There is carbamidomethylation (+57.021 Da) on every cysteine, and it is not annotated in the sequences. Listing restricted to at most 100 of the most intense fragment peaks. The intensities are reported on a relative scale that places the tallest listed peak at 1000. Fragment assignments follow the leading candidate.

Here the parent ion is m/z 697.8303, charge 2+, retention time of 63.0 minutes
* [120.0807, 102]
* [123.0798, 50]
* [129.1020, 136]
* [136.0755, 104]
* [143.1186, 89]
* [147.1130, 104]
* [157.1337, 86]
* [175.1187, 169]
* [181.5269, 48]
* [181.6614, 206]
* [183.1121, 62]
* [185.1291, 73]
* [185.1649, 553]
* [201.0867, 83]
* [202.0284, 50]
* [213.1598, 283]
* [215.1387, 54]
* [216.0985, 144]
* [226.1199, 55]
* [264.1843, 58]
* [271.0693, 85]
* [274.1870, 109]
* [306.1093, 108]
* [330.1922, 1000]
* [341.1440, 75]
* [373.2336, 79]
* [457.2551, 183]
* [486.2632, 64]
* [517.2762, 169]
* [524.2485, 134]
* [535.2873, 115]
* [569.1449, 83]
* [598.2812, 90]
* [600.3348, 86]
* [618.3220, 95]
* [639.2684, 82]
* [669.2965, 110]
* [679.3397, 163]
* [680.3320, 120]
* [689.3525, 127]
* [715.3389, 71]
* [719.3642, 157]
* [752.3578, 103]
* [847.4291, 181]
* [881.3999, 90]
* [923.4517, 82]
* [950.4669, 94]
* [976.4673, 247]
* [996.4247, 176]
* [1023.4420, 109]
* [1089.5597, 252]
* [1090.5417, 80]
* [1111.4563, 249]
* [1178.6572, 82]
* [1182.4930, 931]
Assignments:
imm Y	136.0755
y1	175.1187
a2	185.1649
b2	213.1598
y4	524.2485
y5	639.2684
y6	752.3578
y7	881.3999
y8	996.4247
y9	1111.4563
y10	1182.4930
Shortlist:
#1 IVADDELDAYDR (0.90)
Mods: none
Formula: C59H91N15O24
Calculated monoisotopic mass: 1393.6361 Da
Matched intensity: 34%
Bond coverage: 8 of 11
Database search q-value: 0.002
Neutral mass: 1393.646 Da
Residues whose order the peaks leave open: I1-V2, A9-D11

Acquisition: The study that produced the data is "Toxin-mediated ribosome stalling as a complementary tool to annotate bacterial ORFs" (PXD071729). The sample analysed here came from Mycobacterium tuberculosis H37Rv. Cleavage enzyme: trypsin. Run on Orbitrap Eclipse.